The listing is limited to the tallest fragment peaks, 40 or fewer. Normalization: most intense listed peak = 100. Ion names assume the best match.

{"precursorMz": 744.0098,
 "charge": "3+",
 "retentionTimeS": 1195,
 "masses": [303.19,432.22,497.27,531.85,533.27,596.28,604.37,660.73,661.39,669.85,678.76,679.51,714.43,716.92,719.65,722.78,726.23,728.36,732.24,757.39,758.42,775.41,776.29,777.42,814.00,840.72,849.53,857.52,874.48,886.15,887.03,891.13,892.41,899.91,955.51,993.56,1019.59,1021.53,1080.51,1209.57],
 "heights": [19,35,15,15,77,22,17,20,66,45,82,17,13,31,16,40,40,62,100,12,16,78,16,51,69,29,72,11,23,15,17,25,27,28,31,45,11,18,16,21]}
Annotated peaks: b(10)++ (678.76), y(7)+ (775.41), y(4)+ (533.27), b(14)++ (849.53), b(13)++ (814.00), y(6)+ (661.39), b(11)++ (728.36), b(5)+ (777.42), y(12)++ (669.85), b(7)+ (993.56), y(3)+ (432.22), b(16)-H2O++ (955.51), b(15)++ (899.91), b(6)+ (892.41), b(15)-H2O++ (891.13), y(8)+ (874.48), b(9)-H2O++ (596.28), b(9)+ (1209.57), y(2)+ (303.19), y(9)+ (1021.53), y(5)+ (604.37), y(7)+ 13C (776.29), b(8)+ (1080.51), y(7)-NH3+ (758.42), b(7)++ (497.27), y(7)-H2O+ (757.39), y(8)-NH3+ (857.52), b(17)-H2O++ (1019.59)
Candidates:
#1 (+229.16)-M(+15.99)AETVDTSEM(+15.99)VNGATEQR 99%
PTMs: a TMT 6/10/11-plex tag on the N-terminus, oxidation on M1 and oxidation on M10
Matched intensity: 74%
From protein: Spectrin beta chain, non-erythrocytic 1 (SPTBN1, Q01082)
Residues: 2141-2158
Organism: Homo sapiens

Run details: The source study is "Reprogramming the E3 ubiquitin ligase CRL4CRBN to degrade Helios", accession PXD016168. Sample origin: Homo sapiens. Recorded for this sample: run type: fraction series; strain: Jurkat; material: cells; health: T-cell acute lymphoblastic leukemia cell line; time: 4 hours; tmt channels: vehicle (DMSO) x3, ALV1 1 µM, ALV2 1 µM; fraction: 8. The peptides come from proteins digested with trypsin. Instrument = Orbitrap Fusion Lumos; fragmentation = CID. The fragment scans are low resolution (about ±0.5 m/z).